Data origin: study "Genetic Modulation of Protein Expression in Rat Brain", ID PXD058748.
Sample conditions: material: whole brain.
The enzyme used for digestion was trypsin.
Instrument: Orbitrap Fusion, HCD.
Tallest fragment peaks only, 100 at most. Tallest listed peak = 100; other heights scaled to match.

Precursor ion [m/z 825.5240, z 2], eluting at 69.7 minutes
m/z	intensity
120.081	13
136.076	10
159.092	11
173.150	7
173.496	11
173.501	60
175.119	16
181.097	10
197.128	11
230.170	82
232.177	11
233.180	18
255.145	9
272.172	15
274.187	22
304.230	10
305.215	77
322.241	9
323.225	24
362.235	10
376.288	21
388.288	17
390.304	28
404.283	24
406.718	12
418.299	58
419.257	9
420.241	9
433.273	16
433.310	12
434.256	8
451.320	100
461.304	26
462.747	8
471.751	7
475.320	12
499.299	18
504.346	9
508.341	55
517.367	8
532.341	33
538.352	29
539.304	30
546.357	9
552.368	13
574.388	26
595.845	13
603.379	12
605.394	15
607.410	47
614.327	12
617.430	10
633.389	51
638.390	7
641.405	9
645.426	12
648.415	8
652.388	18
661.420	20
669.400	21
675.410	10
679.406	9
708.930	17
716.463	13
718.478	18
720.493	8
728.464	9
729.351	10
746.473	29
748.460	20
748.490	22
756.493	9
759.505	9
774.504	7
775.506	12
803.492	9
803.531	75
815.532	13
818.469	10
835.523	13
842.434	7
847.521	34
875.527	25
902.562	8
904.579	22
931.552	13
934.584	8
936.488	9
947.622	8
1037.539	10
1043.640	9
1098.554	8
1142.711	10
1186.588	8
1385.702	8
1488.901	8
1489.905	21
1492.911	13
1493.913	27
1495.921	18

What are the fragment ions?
{"451.320": "y1 +K[TMTpro]", "508.341": "y2 +G", "607.410": "y3 +V", "803.531": "y5 +PV", "904.579": "y6 +T", "418.299": "b1 +[TMTpro]-L", "532.341": "b2 +N", "633.389": "b3 +T", "746.473": "b4 +I", "847.521": "b5 +T", "1043.640": "b7 +PV", "1142.711": "b8 +V", "433.310": "y1-H2O", "728.464": "b4-H2O", "390.304": "a1", "504.346": "a2", "605.394": "a3", "718.478": "a4", "305.215": "cleaved tag"}

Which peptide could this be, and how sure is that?
1. [TMTpro]-LNTITPVVGK[TMTpro], probability 0.99

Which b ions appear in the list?
b1, b2, b3, b4, b5, b7 and b8.

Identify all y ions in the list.
y1, y2, y3, y5 and y6.

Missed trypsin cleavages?
There are none.

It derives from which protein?
Chromodomain-helicase-DNA-binding protein 8 (Chd8, Q9JIX5), residues 533 to 542.